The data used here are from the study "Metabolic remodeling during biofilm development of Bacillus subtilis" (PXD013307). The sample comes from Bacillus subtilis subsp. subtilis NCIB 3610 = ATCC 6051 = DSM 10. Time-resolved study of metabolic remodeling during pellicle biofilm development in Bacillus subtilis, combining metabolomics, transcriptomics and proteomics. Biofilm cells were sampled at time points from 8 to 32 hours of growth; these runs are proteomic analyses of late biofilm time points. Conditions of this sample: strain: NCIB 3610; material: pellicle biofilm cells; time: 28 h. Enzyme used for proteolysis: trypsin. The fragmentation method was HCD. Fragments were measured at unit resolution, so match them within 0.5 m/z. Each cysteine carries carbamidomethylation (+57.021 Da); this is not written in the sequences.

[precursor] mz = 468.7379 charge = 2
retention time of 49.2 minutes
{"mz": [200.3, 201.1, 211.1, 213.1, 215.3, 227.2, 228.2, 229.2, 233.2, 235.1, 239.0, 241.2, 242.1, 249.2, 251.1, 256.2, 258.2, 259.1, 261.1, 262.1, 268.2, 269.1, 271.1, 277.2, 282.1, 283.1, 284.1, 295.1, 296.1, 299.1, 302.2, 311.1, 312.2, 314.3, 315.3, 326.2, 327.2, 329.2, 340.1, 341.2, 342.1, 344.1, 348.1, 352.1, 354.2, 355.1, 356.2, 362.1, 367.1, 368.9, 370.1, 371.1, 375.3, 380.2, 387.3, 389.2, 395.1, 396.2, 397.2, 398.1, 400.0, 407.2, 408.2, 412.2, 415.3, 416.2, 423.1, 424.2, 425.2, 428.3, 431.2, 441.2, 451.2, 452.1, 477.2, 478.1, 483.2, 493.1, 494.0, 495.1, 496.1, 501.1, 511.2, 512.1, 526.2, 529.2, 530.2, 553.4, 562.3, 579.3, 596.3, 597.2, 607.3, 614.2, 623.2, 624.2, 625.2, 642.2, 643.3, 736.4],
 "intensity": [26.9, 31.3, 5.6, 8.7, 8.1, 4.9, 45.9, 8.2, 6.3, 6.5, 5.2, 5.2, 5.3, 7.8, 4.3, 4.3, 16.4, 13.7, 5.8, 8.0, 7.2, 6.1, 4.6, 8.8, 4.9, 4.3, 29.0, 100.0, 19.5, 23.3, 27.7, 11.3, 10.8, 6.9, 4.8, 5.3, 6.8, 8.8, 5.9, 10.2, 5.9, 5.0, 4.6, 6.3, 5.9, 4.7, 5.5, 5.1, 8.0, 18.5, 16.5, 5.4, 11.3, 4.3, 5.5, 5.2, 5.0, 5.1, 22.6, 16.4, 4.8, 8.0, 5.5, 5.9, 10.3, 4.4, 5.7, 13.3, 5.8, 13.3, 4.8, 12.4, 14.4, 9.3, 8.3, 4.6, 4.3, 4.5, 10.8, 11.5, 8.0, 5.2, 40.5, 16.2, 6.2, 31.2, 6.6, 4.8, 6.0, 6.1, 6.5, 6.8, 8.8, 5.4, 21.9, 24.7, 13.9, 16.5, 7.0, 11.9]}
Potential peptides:
- NIAETLFE	confident, 99%
Chemical formula: C42H65N9O15
Precursor mass error: +1.3 ppm
Share of listed intensity explained: 29%
Backbone bonds with an ion: 5 of 7
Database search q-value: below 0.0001
Organism: Bacillus subtilis
Neutral mass: 935.461 Da
Order taken from the database: N1-I2, F7-E8
Fragment annotation:
295.1,y2
228.2,b2
299.1,b3
428.3,b4
529.2,b5
642.2,b6
277.2,y2-H2O
211.1,b2-NH3
282.1,b3-NH3
511.2,b5-H2O
271.1,a3
512.1,b5-H2O+i
530.2,b5+i
643.3,b6+i